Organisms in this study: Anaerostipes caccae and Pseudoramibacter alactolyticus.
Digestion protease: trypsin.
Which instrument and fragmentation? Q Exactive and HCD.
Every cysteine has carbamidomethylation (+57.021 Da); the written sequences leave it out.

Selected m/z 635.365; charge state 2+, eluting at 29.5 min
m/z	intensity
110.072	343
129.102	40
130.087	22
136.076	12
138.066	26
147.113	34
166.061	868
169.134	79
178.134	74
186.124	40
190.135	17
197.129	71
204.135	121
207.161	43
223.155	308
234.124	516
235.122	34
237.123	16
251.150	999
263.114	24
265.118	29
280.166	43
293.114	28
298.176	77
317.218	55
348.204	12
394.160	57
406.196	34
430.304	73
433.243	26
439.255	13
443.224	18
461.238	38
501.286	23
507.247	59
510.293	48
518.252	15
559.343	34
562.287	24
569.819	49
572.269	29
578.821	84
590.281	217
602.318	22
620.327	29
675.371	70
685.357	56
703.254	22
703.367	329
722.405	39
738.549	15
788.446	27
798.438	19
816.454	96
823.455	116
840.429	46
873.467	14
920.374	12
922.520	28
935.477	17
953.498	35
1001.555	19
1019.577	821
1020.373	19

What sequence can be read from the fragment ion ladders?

A neutral mass of 1268.715 Da follows from the precursor at m/z 635.365 with charge 2+.

The y series is read from the C-terminus and starts from water plus a proton (19.018):
y1 147.113: +128.095 = K
y2 204.135: +57.022 = G
y3 317.218: +113.083 = L/I
y4 430.304: +113.086 = L/I
y5 559.343: +129.039 = E
y6 722.405: +163.062 = Y
y7 823.455: +101.050 = T
y8 922.520: +99.065 = V
y9 1019.577: +97.057 = P
From the last y ion up to MH+: 250.15 = a gap that fits H + L/I (order open)

b ladder (N-terminus first), start = proton (1.007):
b2 251.150: +250.143 = a gap that fits H + L/I (order open)
b3 348.204: +97.054 = P
b ion 840.429: +492.225 = an unread stretch
b ion 953.498: +113.069 = L/I
Subtracting water and the last b ion from MH+: 298.21 = an unread stretch

From these steps alone: {250.143}PVTYELLGK. Any L could be I.

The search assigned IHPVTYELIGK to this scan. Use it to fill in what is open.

Gap 250.143 -> IH (250.143)
Calculated mass 1268.713 Da; observed 1268.715 Da.

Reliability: high, 99%
Annotated peaks:
147.11 y1
204.14 y2
317.22 y3
430.30 y4
559.34 y5
722.41 y6
823.46 y7
922.52 y8
1019.58 y9
510.29 y9 2+
578.82 y10 2+
251.15 b2
348.20 b3
840.43 b7
953.50 b8
129.10 y1-H2O
130.09 y1-NH3
186.12 y2-H2O
1001.56 y9-H2O
501.29 y9-H2O 2+
569.82 y10-H2O 2+
223.16 a2
169.13 internal-PV-CO
197.13 internal-PV
237.12 internal-TY-CO
265.12 internal-TY
280.17 internal-PVT-H2O
293.11 internal-YE
298.18 internal-PVT
394.16 internal-TYE
406.20 internal-YEL
461.24 internal-PVTY
507.25 internal-TYEL
590.28 internal-PVTYE
703.37 internal-PVTYEL
110.07 imm H
136.08 imm Y